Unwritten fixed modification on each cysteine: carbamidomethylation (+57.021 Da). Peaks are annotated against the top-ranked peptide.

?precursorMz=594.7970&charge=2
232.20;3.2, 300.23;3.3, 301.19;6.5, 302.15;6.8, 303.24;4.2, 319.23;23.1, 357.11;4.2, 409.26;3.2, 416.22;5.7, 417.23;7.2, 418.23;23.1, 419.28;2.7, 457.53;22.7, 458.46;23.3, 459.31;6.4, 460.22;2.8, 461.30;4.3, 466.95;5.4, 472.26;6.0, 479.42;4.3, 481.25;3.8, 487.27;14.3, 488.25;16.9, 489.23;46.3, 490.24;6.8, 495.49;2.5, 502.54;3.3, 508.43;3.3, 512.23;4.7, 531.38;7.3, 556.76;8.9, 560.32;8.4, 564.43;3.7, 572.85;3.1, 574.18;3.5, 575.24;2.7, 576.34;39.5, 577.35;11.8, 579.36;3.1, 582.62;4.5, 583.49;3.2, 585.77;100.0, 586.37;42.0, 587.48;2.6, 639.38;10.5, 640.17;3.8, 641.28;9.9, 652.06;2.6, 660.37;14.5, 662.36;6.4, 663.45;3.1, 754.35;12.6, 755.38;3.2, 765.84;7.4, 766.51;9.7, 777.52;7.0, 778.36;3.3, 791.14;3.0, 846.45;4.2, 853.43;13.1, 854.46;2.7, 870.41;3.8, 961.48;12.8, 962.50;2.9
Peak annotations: 232.20 = y2; 319.23 = y3; 418.23 = y4; 531.38 = y5; 660.37 = y6; 846.45 = y8; 961.48 = y9; 481.25 = y9++; 870.41 = b8; 301.19 = y3-H2O; 302.15 = y3-NH3; 512.23 = b5-NH3; 641.28 = b6-NH3; 754.35 = b7-NH3; 853.43 = b8-NH3; 585.77 = precursor-H2O++; 419.28 = y4 M+1; 755.38 = b7-NH3 M+1; 854.46 = b8-NH3 M+1; 962.50 = y9 M+1
Best hit: QVDGEELVSGR
Confidence: very strong
Could also be: none in contention
Modified residues: none
Elemental formula: C48H81N15O20
Calculated monoisotopic mass: 1187.5782 Da
Intensity explained: 40%
Protein: Basement membrane-specific heparan sulfate proteoglycan core protein (HSPG2, P98160)
Residues whose order the peaks leave open: Q1-V2, G4-E5, G10-R11

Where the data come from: The origin of the sample is Homo sapiens. The proteins had been digested by trypsin. Fragmentation was done with CID. Fragment masses are of low resolution, good to about 0.5 m/z.